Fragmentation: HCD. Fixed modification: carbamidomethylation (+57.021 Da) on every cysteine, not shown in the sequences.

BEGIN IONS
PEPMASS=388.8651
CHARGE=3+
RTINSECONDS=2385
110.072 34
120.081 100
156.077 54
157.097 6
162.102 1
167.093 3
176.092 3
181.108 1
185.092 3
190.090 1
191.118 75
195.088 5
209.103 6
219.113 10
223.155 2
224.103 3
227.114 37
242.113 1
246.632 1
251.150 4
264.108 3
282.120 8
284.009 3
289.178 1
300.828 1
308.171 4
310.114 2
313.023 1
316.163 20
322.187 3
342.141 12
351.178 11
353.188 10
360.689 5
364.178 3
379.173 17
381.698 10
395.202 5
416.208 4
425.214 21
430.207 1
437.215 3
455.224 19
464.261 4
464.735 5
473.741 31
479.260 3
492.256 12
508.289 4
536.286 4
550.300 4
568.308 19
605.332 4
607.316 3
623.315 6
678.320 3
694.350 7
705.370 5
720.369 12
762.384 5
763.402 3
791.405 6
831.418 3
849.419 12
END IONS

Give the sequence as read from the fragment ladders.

With m/z 388.8651 and charge 3+, the precursor has a neutral mass of 1163.573 Da.

Reading from the C-terminal end, the y series starts at water plus a proton (19.018):
y1 156.077: +137.059 = H
y2 227.114: +71.037 = A
y3 342.141: +115.027 = D
y4 455.224: +113.083 = L/I
y5 568.308: +113.084 = L/I
y6 705.370: +137.062 = H
y7 762.384: +57.014 = G
y8 849.419: +87.035 = S
From the end of the y ladder to the whole peptide (MH+): 315.16 = residues not identified by this step

The b ladder begins at 1.007 (a proton) and is read from the N-terminus:
b2 219.113: +218.106 = a gap that may be A + F (this step gives no order)
b3 316.163: +97.050 = P

So far the sequence reads (218.106 Da)PSGHLLDAH, with masses in place of the unread parts. Mass does not tell L from I, so L stands for either.

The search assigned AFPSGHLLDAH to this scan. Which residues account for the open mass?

AF weighs 218.106, for the gap of 218.106.
Peptide mass: 1163.572 Da (calculated).

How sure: high
Peak assignments: 156.08 [y1], 227.11 [y2], 342.14 [y3], 455.22 [y4], 568.31 [y5], 705.37 [y6], 353.19 [y6^2], 762.38 [y7], 381.70 [y7^2], 849.42 [y8], 425.21 [y8^2], 473.74 [y9^2], 219.11 [b2], 316.16 [b3], 209.10 [y2-18], 437.22 [y4-18], 550.30 [y5-18], 831.42 [y8-18], 416.21 [y8-18^2], 464.74 [y9-18^2], 191.12 [a2], 157.10 [int(PS-28)], 167.09 [int(GH-28)], 185.09 [int(PS)], 195.09 [int(GH)], 223.16 [int(HL-28)], 224.10 [int(PSG-18)], 242.11 [int(PSG)], 251.15 [int(HL)], 264.11 [int(SGH-18)], 282.12 [int(SGH)], 308.17 [int(GHL)], 379.17 [int(PSGH)], 395.20 [int(SGHL)], 479.26 [int(HLLD)], 492.26 [int(PSGHL)], 110.07 [Imm-H], 120.08 [Imm-F]